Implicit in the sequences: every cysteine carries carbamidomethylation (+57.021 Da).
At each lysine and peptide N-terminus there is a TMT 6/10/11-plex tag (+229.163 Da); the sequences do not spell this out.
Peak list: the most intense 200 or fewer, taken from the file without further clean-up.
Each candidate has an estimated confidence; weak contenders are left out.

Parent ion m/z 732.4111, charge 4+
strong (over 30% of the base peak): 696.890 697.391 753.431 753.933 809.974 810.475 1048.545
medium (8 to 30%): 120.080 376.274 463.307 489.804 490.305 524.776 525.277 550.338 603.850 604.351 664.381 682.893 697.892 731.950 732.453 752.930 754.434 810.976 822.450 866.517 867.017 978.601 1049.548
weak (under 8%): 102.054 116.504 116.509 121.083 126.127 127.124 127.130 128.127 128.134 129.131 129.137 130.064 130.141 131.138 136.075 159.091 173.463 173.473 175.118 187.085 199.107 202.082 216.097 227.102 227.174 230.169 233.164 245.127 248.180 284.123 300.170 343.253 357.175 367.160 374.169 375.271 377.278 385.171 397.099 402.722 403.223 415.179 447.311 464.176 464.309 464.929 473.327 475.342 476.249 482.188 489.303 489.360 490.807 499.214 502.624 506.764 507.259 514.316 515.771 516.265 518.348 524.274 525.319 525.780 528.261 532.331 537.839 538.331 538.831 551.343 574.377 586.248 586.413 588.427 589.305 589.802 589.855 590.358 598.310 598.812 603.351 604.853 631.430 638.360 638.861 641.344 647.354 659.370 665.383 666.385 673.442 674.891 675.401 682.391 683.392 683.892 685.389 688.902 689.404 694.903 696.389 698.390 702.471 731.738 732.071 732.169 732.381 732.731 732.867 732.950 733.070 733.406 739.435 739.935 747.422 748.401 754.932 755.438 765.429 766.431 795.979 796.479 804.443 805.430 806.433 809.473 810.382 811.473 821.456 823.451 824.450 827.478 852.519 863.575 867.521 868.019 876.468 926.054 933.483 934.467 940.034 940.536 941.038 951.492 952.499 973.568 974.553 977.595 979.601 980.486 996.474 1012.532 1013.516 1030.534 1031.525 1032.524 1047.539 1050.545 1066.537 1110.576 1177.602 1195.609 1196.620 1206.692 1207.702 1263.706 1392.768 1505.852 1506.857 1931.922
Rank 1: KYLDPMWLLLFPEGTNSSK
Match probability: 0.99
Modifications: only the fixed ones
Calculated monoisotopic mass: 2925.6283 Da
Intensity explained: 82%
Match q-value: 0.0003
From protein: Acyltransferase-like protein (CTHT_0068560, G0SH37)
Species: Chaetomium thermophilum
Stretches of unproven order: K1-L3
Annotation: 102.054 [immonium E], 120.080 [immonium F], 121.083 [immonium F M+1], 126.127 [reporter ion], 127.124 [reporter ion], 127.130 [reporter ion], 128.127 [reporter ion], 128.134 [reporter ion], 129.131 [reporter ion], 129.137 [reporter ion], 130.141 [reporter ion], 131.138 [reporter ion], 136.075 [immonium Y], 159.091 [immonium W], 199.107 [int(PE-CO)], 202.082 [int(NS)], 216.097 [int(TN)], 227.102 [int(PE)], 227.174 [int(LL)], 230.169 [tag ion], 245.127 [int(FP)], 284.123 [int(PEG)], 300.170 [int(WL)], 374.169 [int(FPE)], 376.274 [y(1)], 377.278 [y(1) M+1], 385.171 [int(PEGT)], 402.722 [y(6)-H2O^2], 403.223 [y(6)-H2O^2 M+1], 415.179 [int(PMW)], 463.307 [y(2)], 464.309 [y(2) M+1], 476.249 [y(7)^2], 489.804 [b(4)^2], 490.305 [b(4)^2 M+1], 490.807 [b(4)^2 M+2], 499.214 [int(PEGTN)], 515.771 [y(8)-H2O^2], 516.265 [y(8)-NH3^2], 524.776 [y(8)^2], 525.277 [y(8)^2 M+1], 525.780 [y(8)^2 M+2], 528.261 [int(PMWL)], 532.331 [y(3)-H2O], 538.331 [b(5)^2], 538.831 [b(5)^2 M+1], 550.338 [y(3)], 551.343 [y(3) M+1], 586.248 [int(PEGTNS)], 589.305 [y(9)-H2O^2], 589.802 [y(9)-NH3^2], 598.310 [y(9)^2], 598.812 [y(9)^2 M+1], 603.850 [b(6)^2], 604.351 [b(6)^2 M+1], 604.853 [b(6)^2 M+2], 641.344 [int(PMWLL)], 647.354 [y(4)-NH3], 664.381 [y(4)], 665.383 [y(4) M+1], 666.385 [y(4) M+2], 696.890 [b(7)^2], 697.391 [b(7)^2 M+1], 697.892 [b(7)^2 M+2], 698.390 [b(7)^2 M+3], 747.422 [y(5)-H2O], 748.401 [y(5)-NH3], 753.431 [b(8)^2], 753.933 [b(8)^2 M+1], 754.434 [int(PMWLLL)], 755.438 [int(PMWLLL) M+1], 765.429 [y(5)], 766.431 [y(5) M+1], 804.443 [y(6)-H2O], 805.430 [y(6)-NH3], 806.433 [y(6)-NH3 M+1], 809.974 [b(9)^2], 810.475 [b(9)^2 M+1], 810.976 [b(9)^2 M+2], 811.473 [b(9)^2 M+3], 822.450 [y(6)], 823.451 [y(6) M+1], 824.450 [y(6) M+2], 863.575 [b(3)], 866.517 [b(10)^2], 867.017 [b(10)^2 M+1], 867.521 [b(10)^2 M+2], 868.019 [b(10)^2 M+3], 933.483 [y(7)-H2O], 934.467 [y(7)-NH3], 951.492 [y(7)], 952.499 [y(7) M+1], 978.601 [b(4)], 979.601 [b(4) M+1], 1030.534 [y(8)-H2O], 1048.545 [y(8)], 1049.548 [y(8) M+1], 1050.545 [y(8) M+2], 1177.602 [y(9)-H2O], 1195.609 [y(9)], 1196.620 [y(9) M+1], 1206.692 [b(6)], 1207.702 [b(6) M+1], 1392.768 [b(7)], 1505.852 [b(8)], 1506.857 [b(8) M+1]

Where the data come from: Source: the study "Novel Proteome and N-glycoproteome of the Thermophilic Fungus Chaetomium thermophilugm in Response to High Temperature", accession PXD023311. The sample was taken from Thermochaetoides thermophila. Sample conditions: strain: CGMCC 3.17990; material: mycelium; medium: CCM medium; time: 3 days growth; temperature: 30, 50 and 55 °C mixed in one TMT set; fraction: 8. The protease used was trypsin. How were the spectra acquired? On Q Exactive Plus, using HCD.